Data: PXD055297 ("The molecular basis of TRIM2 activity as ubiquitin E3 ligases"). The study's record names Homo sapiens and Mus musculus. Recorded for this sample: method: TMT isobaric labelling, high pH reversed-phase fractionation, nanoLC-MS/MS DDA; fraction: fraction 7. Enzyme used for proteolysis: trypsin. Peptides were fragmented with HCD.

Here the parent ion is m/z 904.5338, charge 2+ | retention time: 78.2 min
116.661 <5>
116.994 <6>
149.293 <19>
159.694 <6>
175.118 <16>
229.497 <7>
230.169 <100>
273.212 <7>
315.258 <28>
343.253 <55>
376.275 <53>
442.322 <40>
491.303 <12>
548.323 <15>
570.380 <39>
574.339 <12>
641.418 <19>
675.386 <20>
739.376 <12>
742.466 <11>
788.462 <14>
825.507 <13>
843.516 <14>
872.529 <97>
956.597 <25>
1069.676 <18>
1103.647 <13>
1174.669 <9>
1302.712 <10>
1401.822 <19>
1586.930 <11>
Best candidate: [+229.1629]-IVQATTLLTM[+15.9949]DK[+229.1629]
P(correct): 0.99
Competing matches: none in contention
PTMs: a TMT 6/10/11-plex tag on the N-terminus, oxidation on M10 and a TMT 6/10/11-plex tag on K12 | Elemental formula: C74[13C]8H144N16[15N]2O24S | Calculated mass: 1807.0531 Da | Precursor error: -0.0 ppm | Bonds covered: 10 of 11 | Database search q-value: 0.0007 | Order taken from the database: T9-M10
Matched peaks: 230.169 is intact tag, 315.258 is a1, 343.253 is b1, 376.275 is y1, 442.322 is b2, 491.303 is y2, 570.380 is b3, 574.339 is y3-CH4SO, 641.418 is b4, 675.386 is y4-CH4SO, 742.466 is b5, 825.507 is b6-H2O, 843.516 is b6, 872.529 is precursor-CH4SO^2, 956.597 is b7, 1069.676 is b8, 1103.647 is y8-CH4SO, 1401.822 is y11-CH4SO